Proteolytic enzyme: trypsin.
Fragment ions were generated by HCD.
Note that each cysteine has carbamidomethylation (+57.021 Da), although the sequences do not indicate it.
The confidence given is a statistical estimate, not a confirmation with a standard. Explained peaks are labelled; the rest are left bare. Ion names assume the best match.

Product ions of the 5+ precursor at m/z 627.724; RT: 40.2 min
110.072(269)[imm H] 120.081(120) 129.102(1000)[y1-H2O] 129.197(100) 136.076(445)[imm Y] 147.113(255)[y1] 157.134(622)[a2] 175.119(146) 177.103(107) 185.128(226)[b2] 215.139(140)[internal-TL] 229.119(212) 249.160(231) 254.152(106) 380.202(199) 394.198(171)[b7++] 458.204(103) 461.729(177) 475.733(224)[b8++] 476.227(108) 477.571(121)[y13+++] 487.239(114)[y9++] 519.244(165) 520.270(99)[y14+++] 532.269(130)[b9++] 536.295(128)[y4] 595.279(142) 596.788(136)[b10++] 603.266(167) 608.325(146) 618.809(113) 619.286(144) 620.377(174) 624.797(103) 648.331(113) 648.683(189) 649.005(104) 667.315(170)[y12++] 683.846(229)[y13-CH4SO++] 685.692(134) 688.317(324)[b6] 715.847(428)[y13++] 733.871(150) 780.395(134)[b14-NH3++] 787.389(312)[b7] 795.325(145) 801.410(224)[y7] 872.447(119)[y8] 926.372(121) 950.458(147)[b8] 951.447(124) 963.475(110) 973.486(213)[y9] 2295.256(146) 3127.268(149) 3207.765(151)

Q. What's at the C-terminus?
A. It is lysine (K).

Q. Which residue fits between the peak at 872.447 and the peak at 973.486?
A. Observed 101.039, residue mass 101.048, matched to threonine (T).

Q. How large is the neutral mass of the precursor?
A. Subtract 1.00728 from the m/z and multiply the result by 5: 3133.584 Da.

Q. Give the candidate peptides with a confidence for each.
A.
  ALNDHHVYLEGTLLKPNM[Oxidation]VTAGHACTKK (very high)

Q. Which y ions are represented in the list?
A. y1, y4, y7, y8, y9, y12, y13 and y14.

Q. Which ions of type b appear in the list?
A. b2, b6, b7, b8, b9 and b10.